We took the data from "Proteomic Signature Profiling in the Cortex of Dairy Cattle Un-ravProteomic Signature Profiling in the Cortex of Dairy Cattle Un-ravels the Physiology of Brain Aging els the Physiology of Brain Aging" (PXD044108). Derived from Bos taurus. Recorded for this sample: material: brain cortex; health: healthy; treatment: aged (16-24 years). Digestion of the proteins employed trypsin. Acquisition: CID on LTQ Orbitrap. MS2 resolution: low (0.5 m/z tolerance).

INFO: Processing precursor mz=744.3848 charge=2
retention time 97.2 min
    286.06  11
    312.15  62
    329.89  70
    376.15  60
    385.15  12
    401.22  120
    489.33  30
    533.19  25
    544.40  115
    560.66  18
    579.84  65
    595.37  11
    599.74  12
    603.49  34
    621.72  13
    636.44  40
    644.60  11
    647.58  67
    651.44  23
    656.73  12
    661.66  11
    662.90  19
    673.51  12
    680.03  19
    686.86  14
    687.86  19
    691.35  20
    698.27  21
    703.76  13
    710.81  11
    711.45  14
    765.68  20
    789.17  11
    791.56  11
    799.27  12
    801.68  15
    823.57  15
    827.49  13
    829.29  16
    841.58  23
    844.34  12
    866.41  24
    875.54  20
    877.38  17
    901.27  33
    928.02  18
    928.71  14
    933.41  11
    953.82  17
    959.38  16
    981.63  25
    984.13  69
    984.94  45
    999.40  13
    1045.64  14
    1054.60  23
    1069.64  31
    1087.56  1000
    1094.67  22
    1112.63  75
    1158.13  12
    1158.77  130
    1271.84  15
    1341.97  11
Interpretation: DTLAPDEVSALTQK
Confidence in the match: 99%
Other candidates: none close
Modifications: none
Chemical formula: C63H106N16O25
Intensity explained: 68%
Cleavages seen: 7 of 13
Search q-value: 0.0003
Taxon: Bos taurus
Measured neutral mass: 1486.755 Da
Residues whose order the peaks leave open: D1-T2, P5-D6, E7-V8, S9-A10, T12-K14
Assignments:
y(3)	376.15
y(4)	489.33
y(6)	647.58
y(8)	875.54
y(10)	1087.56
y(10)^2+	544.40
y(11)	1158.77
y(11)^2+	579.84
y(12)^2+	636.44
b(4)	401.22
b(8)	841.58
b(11)	1112.63
y(10)-H2O	1069.64
b(3)-H2O	312.15
b(10)-H2O	981.63
b(11)-H2O	1094.67